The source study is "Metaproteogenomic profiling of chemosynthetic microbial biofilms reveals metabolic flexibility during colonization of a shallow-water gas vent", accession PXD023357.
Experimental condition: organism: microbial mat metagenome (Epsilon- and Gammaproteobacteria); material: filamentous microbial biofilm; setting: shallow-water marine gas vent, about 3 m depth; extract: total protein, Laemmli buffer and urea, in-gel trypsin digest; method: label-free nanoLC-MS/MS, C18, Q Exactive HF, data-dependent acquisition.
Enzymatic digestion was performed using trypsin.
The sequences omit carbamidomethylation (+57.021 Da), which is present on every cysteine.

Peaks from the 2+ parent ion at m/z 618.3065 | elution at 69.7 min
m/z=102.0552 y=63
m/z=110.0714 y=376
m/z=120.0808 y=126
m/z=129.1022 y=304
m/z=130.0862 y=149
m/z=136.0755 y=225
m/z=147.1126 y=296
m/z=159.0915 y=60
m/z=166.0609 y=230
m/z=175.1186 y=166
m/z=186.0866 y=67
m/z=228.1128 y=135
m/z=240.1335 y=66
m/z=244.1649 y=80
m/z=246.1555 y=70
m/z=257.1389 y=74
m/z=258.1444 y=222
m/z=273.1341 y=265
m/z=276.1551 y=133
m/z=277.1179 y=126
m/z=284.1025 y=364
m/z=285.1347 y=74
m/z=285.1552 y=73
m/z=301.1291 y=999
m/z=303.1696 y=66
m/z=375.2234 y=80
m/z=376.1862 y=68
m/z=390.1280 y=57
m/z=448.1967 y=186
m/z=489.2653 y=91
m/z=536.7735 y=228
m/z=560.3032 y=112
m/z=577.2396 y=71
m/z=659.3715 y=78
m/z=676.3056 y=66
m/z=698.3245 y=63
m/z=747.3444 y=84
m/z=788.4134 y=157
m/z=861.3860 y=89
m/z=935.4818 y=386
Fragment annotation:
mz,ion
147.1126,y1
276.1551,y2
375.2234,y3
489.2653,y4
560.3032,y5
659.3715,y6
788.4134,y7
935.4818,y8
536.7735,y9++
301.1291,b2
448.1967,b3
577.2396,b4
676.3056,b5
747.3444,b6
861.3860,b7
129.1022,y1-H2O
130.0862,y1-NH3
258.1444,y2-H2O
273.1341,a2
186.0866,int. AN
257.1389,int. HF-CO
277.1179,int. FE
285.1347,int. HF
285.1552,int. VAN
376.1862,int. FEV
102.0552,E immonium
110.0714,H immonium
120.0808,F immonium
136.0755,Y immonium
Best candidate: YHFEVANVEK
Estimated probability: 0.99
Modifications: none
Molecular formula: C57H82N14O17
Theoretical neutral mass: 1234.5982 Da
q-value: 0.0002
Residues whose order the peaks leave open: none